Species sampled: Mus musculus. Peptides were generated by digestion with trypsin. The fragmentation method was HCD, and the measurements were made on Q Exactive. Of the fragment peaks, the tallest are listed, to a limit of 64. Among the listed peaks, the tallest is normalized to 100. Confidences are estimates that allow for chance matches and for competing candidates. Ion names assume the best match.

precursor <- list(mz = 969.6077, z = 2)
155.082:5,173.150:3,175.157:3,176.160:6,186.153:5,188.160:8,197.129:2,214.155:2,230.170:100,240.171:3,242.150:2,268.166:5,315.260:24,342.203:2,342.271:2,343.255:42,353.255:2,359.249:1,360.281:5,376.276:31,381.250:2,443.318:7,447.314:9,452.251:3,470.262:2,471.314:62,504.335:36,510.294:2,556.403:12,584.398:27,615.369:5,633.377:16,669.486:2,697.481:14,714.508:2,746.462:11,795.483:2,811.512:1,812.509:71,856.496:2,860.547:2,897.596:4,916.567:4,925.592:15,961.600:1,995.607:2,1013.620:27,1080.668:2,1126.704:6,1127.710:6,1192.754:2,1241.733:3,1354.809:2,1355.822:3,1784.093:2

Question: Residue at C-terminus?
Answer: It is lysine (K).

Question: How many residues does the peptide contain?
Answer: The peptide is 14 residues long.

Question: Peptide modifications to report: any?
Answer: Yes. Modification list: a TMT 6/10/11-plex tag on the N-terminus and a TMT 6/10/11-plex tag on K14.

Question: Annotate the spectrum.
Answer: 155.08 [int(PG)], 214.16 [int(QL-CO)], 230.17 [intact tag], 242.15 [int(QL)], 268.17 [int(LPG)], 315.26 [a1], 342.20 [int(LLD)], 343.26 [b1], 359.25 [y1-NH3], 376.28 [y1], 381.25 [int(LPGI)], 443.32 [a2], 447.31 [y2], 470.26 [int(QLLD)], 471.31 [b2], 504.34 [y3], 510.29 [int(PGIIE)], 556.40 [a3], 584.40 [b3], 615.37 [y4-H2O], 633.38 [y4], 669.49 [a4], 697.48 [b4], 746.46 [y5], 795.48 [b5-NH3], 812.51 [b5], 897.60 [a6], 916.57 [y7], 925.59 [b6], 995.61 [y8-H2O], 1013.62 [y8], 1126.70 [y9], 1127.71 [y9 iso1], 1192.75 [b9], 1241.73 [y10], 1354.81 [y11], 1355.82 [y11 iso1]

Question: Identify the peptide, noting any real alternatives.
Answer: (tmt)-IQLLDLPGIIEGAK(tmt)
Reliability: 99%
Runners-up: n/a

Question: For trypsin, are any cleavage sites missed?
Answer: There are none.